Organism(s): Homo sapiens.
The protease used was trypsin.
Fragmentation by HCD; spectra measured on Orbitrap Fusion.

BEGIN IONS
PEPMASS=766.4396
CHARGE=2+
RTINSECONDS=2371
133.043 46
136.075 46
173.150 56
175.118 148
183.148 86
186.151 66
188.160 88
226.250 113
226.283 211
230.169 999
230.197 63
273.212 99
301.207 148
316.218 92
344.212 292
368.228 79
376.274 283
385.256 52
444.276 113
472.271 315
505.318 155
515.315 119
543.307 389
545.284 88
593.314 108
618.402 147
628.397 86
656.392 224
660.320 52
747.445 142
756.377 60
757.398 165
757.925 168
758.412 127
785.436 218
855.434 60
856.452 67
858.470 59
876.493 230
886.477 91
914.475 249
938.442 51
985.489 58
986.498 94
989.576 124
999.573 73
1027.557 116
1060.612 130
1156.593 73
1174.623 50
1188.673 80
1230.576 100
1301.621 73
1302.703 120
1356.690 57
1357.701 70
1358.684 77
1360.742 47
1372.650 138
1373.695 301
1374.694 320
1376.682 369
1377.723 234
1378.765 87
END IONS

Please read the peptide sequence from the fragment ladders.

The precursor is at m/z 766.4396, its charge is 2+, and its neutral mass is 1530.865 Da.

Start at 19.018 (water plus a proton) and follow the y series from the C-terminus:
y1 376.274: +357.256 = K(+229.16)
y2 505.318: +129.044 = E
y3 618.402: +113.084 = L/I
y4 747.445: +129.043 = E
y5 876.493: +129.048 = E
y6 989.576: +113.083 = L/I
y7 1060.612: +71.036 = A
y8 1188.673: +128.061 = Q
Gap between the last y ion and the whole peptide (MH+): 343.20 = N with the terminal +229.16

Series: b; read from: N-terminus; start: a proton (1.007):
b1 344.212: +343.205 = N with the terminal +229.16
b2 472.271: +128.059 = Q
b3 543.307: +71.036 = A
b4 656.392: +113.085 = L/I
b5 785.436: +129.044 = E
b6 914.475: +129.039 = E
b7 1027.557: +113.082 = L/I
b8 1156.593: +129.036 = E
Last b ion to MH+ minus water: 357.27 = K(+229.16)

The spectrum is assigned to [TMT6plex]-NQAIEELEK[TMT6plex], calculated mass 1530.866 Da. Caveat: nothing in these steps tells L from I.

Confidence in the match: 0.99
Annotated peaks: cleaved tag at 230.169, a1 at 316.218, b1 at 344.212, y1 at 376.274, a2 at 444.276, b2 at 472.271, y2 at 505.318, a3 at 515.315, b3 at 543.307, y3 at 618.402, a4 at 628.397, b4 at 656.392, y4 at 747.445, prec-NH3²⁺ at 757.925, b5 at 785.436, y5-H2O at 858.470, y5 at 876.493, a6 at 886.477, b6 at 914.475, y6 at 989.576, a7 at 999.573, b7 at 1027.557, y7 at 1060.612, b8 at 1156.593, y8 at 1188.673